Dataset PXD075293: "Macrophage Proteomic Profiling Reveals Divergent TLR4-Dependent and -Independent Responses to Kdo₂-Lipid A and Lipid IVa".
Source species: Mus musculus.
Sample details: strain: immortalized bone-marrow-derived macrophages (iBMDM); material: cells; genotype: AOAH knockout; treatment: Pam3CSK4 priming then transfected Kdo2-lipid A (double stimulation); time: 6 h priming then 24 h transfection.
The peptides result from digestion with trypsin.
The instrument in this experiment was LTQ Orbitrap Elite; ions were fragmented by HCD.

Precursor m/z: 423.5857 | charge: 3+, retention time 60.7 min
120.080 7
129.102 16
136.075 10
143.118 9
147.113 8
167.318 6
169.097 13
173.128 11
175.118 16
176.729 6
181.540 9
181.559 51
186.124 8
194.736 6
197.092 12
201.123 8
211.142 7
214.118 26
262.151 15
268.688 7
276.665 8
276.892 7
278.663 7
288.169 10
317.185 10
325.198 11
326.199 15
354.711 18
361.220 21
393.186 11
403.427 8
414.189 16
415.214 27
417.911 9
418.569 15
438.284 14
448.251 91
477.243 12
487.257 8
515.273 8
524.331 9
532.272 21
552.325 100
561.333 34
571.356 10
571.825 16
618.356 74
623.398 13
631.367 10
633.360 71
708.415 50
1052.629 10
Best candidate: RPAINVGLSVSR
Estimated probability: 99%
Mods: none
Calculated mass: 1267.7361 Da
Precursor mass error: -0.6 ppm
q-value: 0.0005
Measured neutral mass: 1267.735 Da
Termini: one end was not made by the enzyme
Identified fragments:
* 175.118 = y1 +R
* 262.151 = y2 +S
* 361.220 = y3 +V
* 448.251 = y4 +S
* 561.333 = y5 +L
* 618.356 = y6 +G
* 325.198 = b3 +RPA
* 438.284 = b4 +I
* 552.325 = b5 +N
* 276.665 = b5++
* 326.199 = b6++ +V
* 708.415 = b7 +G
* 354.711 = b7++
* 524.331 = a5
* 417.911 = p-NH3+++
* 169.097 = internal-PA
* 173.128 = internal-LS-CO
* 186.124 = internal-NV-CO
* 201.123 = internal-LS
* 214.118 = internal-NV